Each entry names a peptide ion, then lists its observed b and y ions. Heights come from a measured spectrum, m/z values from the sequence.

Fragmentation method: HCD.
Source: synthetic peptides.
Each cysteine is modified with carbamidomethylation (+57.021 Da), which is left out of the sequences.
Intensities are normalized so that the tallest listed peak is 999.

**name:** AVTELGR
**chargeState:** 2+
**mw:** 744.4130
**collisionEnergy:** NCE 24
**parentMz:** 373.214
- 171.113 (220) (b2+)
- 175.119 (34) (y1+)
- 232.140 (43) (y2+)
- 272.160 (23) (b3+)
- 288.161 (99) (y5++)
- 345.224 (163) (y3+)
- 474.267 (135) (y4+)
- 575.315 (999) (y5+)
- 674.383 (24) (y6+)

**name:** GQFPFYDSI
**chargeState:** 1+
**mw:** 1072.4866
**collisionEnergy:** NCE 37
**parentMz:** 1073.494
- 132.102 (64) (y1+)
- 186.087 (999) (b2+)
- 219.134 (291) (y2+)
- 333.156 (150) (b3+)
- 430.208 (80) (b4+)
- 497.224 (73) (y4+)
- 741.345 (100) (y6+)

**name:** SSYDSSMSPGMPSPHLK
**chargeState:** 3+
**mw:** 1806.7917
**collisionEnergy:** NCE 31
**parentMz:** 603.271
- 147.113 (84) (y1+)
- 175.071 (174) (b2+)
- 260.197 (21) (y2+)
- 338.135 (13) (b3+)
- 339.700 (252) (y6++)
- 397.256 (47) (y3+)
- 405.221 (24) (y7++)
- 453.162 (70) (b4+)
- 482.258 (330) (y9++)
- 494.309 (249) (y4+)
- 525.774 (67) (y10++)
- 540.194 (17) (b5+)
- 581.341 (58) (y5+)
- 627.226 (19) (b6+)
- 678.393 (999) (y6+)
- 809.434 (74) (y7+)
- 817.371 (22) (y15++)
- 866.455 (184) (y8+)
- 963.508 (486) (y9+)
- 999.372 (71) (b10+)
- 1050.540 (172) (y10+)

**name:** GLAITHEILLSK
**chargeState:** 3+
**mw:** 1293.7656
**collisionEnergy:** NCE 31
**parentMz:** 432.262
- 147.113 (243) (y1+)
- 171.113 (518) (b2+)
- 234.145 (452) (y2+)
- 242.150 (107) (b3+)
- 347.229 (149) (y3+)
- 420.253 (537) (y7++)
- 460.313 (152) (y4+)
- 470.777 (999) (y8++)
- 527.319 (239) (y9++)
- 562.837 (872) (y10++)
- 573.397 (123) (y5+)
- 702.440 (315) (y6+)
- 839.499 (224) (y7+)
- 940.546 (325) (y8+)

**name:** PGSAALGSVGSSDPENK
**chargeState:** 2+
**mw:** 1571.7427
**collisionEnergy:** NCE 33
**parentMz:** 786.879
- 147.113 (251) (y1+)
- 155.081 (242) (b2+)
- 242.114 (272) (b3+)
- 261.156 (235) (y2+)
- 313.151 (180) (b4+)
- 384.188 (414) (b5+)
- 487.251 (999) (y4+)
- 497.272 (137) (b6+)
- 602.278 (129) (y5+)
- 666.326 (100) (y14++)
- 689.310 (103) (y6+)
- 833.364 (231) (y8+)
- 932.432 (149) (y9+)
- 1019.464 (177) (y10+)
- 1076.485 (500) (y11+)
- 1086.506 (230) (b13+)
- 1189.570 (345) (y12+)

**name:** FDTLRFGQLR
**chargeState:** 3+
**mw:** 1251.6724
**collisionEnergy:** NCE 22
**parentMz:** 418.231
- 175.119 (7) (y1+)
- 263.103 (132) (b2+)
- 288.203 (5) (y2+)
- 310.679 (2) (y5++)
- 317.171 (7) (b5++)
- 364.150 (12) (b3+)
- 388.730 (34) (y6++)
- 390.706 (2) (b6++)
- 416.262 (5) (y3+)
- 419.216 (2) (b7++)
- 445.272 (92) (y7++)
- 473.283 (12) (y4+)
- 483.246 (1) (b8++)
- 495.796 (972) (y8++)
- 553.309 (999) (y9++)
- 620.352 (14) (y5+)
- 633.336 (2) (b5+)

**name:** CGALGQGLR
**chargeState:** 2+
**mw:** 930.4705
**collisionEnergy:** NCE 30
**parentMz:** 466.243
- 175.119 (95) (y1+)
- 218.059 (357) (b2+)
- 237.145 (4) (y4++)
- 288.203 (19) (y2+)
- 289.096 (891) (b3+)
- 322.198 (18) (y6++)
- 345.224 (114) (y3+)
- 402.181 (31) (b4+)
- 459.202 (7) (b5+)
- 473.283 (98) (y4+)
- 530.305 (999) (y5+)
- 643.389 (597) (y6+)
- 714.426 (373) (y7+)
- 771.447 (299) (y8+)

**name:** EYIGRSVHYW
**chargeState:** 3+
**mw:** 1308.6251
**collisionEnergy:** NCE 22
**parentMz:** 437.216
- 205.097 (92) (y1+)
- 293.113 (6) (b2+)
- 368.160 (55) (y2+)
- 424.214 (18) (y6++)
- 452.725 (999) (y7++)
- 471.743 (12) (b8++)
- 505.219 (6) (y3+)
- 509.267 (272) (y8++)
- 553.275 (14) (b9++)
- 590.799 (22) (y9++)
- 604.288 (61) (y4+)
- 691.320 (10) (y5+)

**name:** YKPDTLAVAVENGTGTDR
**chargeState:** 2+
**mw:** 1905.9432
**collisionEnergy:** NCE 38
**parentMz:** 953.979
- 175.119 (689) (y1+)
- 290.146 (45) (y2+)
- 292.166 (148) (b2+)
- 389.218 (18) (b3+)
- 391.194 (28) (y3+)
- 448.215 (119) (y4+)
- 549.263 (58) (y5+)
- 606.284 (158) (y6+)
- 651.340 (13) (b12++)
- 720.327 (410) (y7+)
- 849.370 (316) (y8+)
- 948.438 (426) (y9+)
- 1019.475 (999) (y10+)
- 1118.544 (676) (y11+)
- 1189.581 (681) (y12+)
- 1302.665 (215) (y13+)
- 1403.713 (229) (y14+)
- 1518.740 (95) (y15+)
- 1615.792 (381) (y16+)

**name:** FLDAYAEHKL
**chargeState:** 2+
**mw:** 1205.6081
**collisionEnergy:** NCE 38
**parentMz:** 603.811
- 132.102 (460) (y1+)
- 260.197 (553) (y2+)
- 261.160 (432) (b2+)
- 299.171 (188) (y5++)
- 376.187 (553) (b3+)
- 397.256 (999) (y3+)
- 526.298 (216) (y4+)
- 597.336 (365) (y5+)
- 760.399 (245) (y6+)
- 831.436 (305) (y7+)
- 946.463 (650) (y8+)
- 1059.547 (146) (y9+)

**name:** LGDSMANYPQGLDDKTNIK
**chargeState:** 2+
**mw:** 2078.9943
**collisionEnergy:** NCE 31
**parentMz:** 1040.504
- 147.113 (68) (y1+)
- 171.113 (39) (b2+)
- 260.197 (77) (y2+)
- 286.140 (80) (b3+)
- 373.172 (95) (b4+)
- 374.240 (36) (y3+)
- 475.287 (114) (y4+)
- 504.212 (61) (b5+)
- 575.249 (85) (b6+)
- 603.382 (189) (y5+)
- 614.830 (110) (y11++)
- 689.292 (47) (b7+)
- 696.362 (39) (y12++)
- 718.409 (135) (y6+)
- 788.902 (39) (y14++)
- 833.436 (124) (y7+)
- 852.356 (189) (b8+)
- 897.938 (42) (y16++)
- 983.962 (43) (y18++)
- 1003.542 (190) (y9+)
- 1228.653 (999) (y11+)
- 1391.717 (147) (y12+)
- 1477.626 (38) (b14+)
- 1505.759 (162) (y13+)
- 1576.797 (84) (y14+)